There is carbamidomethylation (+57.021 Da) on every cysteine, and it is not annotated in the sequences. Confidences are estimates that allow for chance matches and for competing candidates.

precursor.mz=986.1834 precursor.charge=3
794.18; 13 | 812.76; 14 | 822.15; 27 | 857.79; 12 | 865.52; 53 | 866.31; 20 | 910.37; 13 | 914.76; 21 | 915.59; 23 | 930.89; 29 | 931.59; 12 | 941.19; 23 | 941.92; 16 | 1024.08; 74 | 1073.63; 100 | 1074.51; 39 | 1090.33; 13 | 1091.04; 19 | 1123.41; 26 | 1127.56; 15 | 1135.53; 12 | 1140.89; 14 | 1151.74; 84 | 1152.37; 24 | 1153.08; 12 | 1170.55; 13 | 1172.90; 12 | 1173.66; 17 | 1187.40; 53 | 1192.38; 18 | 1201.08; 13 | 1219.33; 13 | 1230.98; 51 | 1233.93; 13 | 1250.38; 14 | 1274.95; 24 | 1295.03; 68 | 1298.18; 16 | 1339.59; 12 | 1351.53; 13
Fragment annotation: 822.15 is y14^2+ | 865.52 is y15^2+ | 910.37 is b10 | 930.89 is y16^2+ | 1024.08 is y18^2+ | 1073.63 is y19^2+ | 1123.41 is y20^2+ | 1151.74 is y21^2+ | 1187.40 is y22^2+ | 1230.98 is y23^2+ | 1295.03 is y24^2+ | 1351.53 is y25^2+
ID: IAALQSAGVVVSMSPAQLGTTMYKEFEK
Reliability: 90%
Mods: none; Chemical formula: C131H214N32O41S2; Theoretical neutral mass: 2955.5086 Da; Precursor mass error: +6.7 ppm; Share of listed intensity explained: 56%; Bonds covered: 11 of 27; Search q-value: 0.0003; Measured neutral mass: 2955.528 Da; Residues whose order the peaks leave open: I1-A3, V11-S12, P15-K28

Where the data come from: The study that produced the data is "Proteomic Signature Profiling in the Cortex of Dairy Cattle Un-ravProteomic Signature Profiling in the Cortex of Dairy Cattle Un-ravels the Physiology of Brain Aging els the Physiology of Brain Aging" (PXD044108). Taxonomy: Bos taurus. Sample conditions: material: brain cortex; health: healthy; treatment: adult (7-12 years). Digestion of the proteins employed trypsin. Precursors were fragmented using CID; instrument: LTQ Orbitrap. Expect fragment mass errors of up to 0.5 m/z.